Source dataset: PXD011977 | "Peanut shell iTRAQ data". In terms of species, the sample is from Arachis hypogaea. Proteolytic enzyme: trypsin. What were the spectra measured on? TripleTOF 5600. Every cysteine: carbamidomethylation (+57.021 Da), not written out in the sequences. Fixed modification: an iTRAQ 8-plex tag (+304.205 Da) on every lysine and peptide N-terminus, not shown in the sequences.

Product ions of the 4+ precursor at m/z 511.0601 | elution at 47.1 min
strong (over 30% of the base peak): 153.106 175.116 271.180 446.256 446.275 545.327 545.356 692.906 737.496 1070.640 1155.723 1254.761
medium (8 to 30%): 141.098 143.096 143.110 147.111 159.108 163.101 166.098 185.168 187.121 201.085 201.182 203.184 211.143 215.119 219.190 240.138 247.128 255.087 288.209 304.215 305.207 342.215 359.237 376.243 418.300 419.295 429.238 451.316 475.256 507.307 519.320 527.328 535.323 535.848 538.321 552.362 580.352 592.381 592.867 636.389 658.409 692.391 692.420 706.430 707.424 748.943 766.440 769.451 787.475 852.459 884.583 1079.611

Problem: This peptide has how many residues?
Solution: A total of 13 residues.

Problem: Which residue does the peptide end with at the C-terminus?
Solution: R, that is, arginine.

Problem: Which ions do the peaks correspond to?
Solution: 175.116 y1 | 359.237 y3 | 446.275 y4 | 787.475 y7 | 884.583 b2 | 507.307 b3 2+ | 1070.640 b4 | 1254.761 b6 | 692.420 b7 2+ | 748.943 b8 2+ | 271.180 y2-NH3 | 342.215 y3-NH3 | 429.238 y4-NH3 | 527.328 y5-H2O | 769.451 y7-H2O

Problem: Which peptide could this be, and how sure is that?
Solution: KFEGIAEIVSAIR [almost certain, 99%]

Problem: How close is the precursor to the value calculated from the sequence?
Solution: That is an error of -3.9 ppm, since the calculated m/z is 511.0621.

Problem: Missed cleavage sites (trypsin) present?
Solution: 1 altogether: after K1.